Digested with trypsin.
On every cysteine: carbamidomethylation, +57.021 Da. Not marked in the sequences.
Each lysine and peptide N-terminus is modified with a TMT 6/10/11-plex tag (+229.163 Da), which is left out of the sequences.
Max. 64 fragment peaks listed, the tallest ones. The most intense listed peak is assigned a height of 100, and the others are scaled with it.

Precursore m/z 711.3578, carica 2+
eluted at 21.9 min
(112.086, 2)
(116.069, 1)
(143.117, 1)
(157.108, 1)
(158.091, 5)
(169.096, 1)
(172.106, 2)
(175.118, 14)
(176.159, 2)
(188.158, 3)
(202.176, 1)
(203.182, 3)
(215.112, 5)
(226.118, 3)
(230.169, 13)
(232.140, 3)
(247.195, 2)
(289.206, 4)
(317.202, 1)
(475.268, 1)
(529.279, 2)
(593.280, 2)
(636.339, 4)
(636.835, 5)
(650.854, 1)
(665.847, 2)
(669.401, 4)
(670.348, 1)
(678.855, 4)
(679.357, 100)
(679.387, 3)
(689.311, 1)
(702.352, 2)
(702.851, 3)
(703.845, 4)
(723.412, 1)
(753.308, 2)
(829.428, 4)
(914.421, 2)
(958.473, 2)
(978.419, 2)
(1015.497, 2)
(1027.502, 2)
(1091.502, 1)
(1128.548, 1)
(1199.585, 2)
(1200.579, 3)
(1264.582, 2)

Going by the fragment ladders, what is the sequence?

Neutral mass 1420.701 Da (precursor m/z 711.3578, 2+).

y ions read from the C-terminal end; the starting point is water plus a proton (19.018):
y1 175.118: +156.100 = R
y2 232.140: +57.022 = G
y(n) 669.401: +437.261 = a gap (residues unknown)
y(n) 829.428: +160.027 = C(+57.02)
y(n) 958.473: +129.045 = E
From the end of the y ladder to the whole peptide (MH+): 463.24 = a gap that may be M(+15.99) + S, after taking off the terminal +229.16 (this step gives no order)

b-ion series, N-terminus onward, starting at 1.007 (a proton):
b1 317.202: +316.195 = S with the terminal +229.16
b3 593.280: +276.078 = a gap that may be E + M(+15.99) (this step gives no order)
b4 753.308: +160.028 = C(+57.02)
b(n) 978.419: +225.111 = a gap that may be P + Q (this step gives no order)
b(n) 1091.502: +113.083 = L/I
What remains between the final b ion and the whole peptide (MH+, less water)? 312.20 = a gap consistent with R + R

Joining the ladders at b 317.202 and y 958.473: 147.04 = M(+15.99)
Joining the ladders at b 1091.502 and y 232.140: 99.07 = V

The steps fix SM(ox)EC{225.111}LVGR, where a mass stands for residues that they leave open. Any L could be I.

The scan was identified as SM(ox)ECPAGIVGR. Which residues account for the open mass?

225.111 Da is PAG, whose residues add up to 225.111.
Its calculated mass is 1420.701 Da, and the precursor gives 1420.701.

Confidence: 99%
Assignments:
* 175.118 = y1+
* 232.140 = y2+
* 669.401 = y7+
* 829.428 = y8+
* 958.473 = y9+
* 317.202 = b1+
* 593.280 = b3+
* 753.308 = b4+
* 978.419 = b7+
* 1091.502 = b8+
* 157.108 = y1-H2O+
* 158.091 = y1-NH3+
* 215.112 = y2-NH3+
* 529.279 = b3-CH4SO+
* 689.311 = b4-CH4SO+
* 914.421 = b7-CH4SO+
* 1027.502 = b8-CH4SO+
* 289.206 = a1+
* 679.357 = parent-CH4SO++
* 702.352 = parent-H2O++
* 226.118 = int. PAG
* 112.086 = imm R-NH3
* 230.169 = cleaved tag
* 702.851 = parent-H2O++ isotope